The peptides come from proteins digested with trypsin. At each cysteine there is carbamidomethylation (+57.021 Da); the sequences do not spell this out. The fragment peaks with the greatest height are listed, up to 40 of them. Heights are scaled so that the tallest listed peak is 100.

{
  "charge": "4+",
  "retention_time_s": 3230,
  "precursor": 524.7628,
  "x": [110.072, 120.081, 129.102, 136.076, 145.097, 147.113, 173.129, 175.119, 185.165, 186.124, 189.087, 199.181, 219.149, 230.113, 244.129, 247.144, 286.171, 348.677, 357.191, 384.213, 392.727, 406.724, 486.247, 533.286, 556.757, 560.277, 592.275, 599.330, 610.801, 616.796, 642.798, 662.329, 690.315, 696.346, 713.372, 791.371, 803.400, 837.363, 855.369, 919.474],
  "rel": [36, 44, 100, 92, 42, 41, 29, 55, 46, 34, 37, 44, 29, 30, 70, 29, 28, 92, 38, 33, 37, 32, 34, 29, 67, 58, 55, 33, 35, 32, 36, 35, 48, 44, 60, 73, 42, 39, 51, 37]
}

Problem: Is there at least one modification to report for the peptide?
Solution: Yes, the following: oxidation on M15 and oxidation on M16.

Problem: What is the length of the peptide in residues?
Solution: Number of residues: 18.

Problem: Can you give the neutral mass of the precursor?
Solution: 2095.022 Da, which is the difference m/z − 1.00728 multiplied by 4.

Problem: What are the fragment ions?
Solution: y1 175.119, y6 855.369, y9++ 556.757, y10++ 592.275, y11++ 642.798, b2 186.124, b4 486.247, b5 599.330, b6 713.372, b6++ 357.191, b7++ 406.724, y4-CH4SO 533.286, y5-CH4SO 662.329, y6-CH4SO 791.371, y6-H2O 837.363, y10-CH4SO++ 560.277, y11-CH4SO++ 610.801, b6-NH3 696.346, b6-NH3++ 348.677, internal TAG 230.113, imm. H 110.072, imm. Y 136.076

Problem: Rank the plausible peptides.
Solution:
* KGHYLNVTAGTVEEM[Oxidation]M[Oxidation]KR (confidence 0.99)

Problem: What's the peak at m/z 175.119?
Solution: m/z 175.119 represents y1, namely the last residue (R), charge 1+.

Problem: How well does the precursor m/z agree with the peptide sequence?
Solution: The calculated m/z is 524.7620, so the error is +1.5 ppm.

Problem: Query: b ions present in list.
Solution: b2, b4, b5, b6 and b7.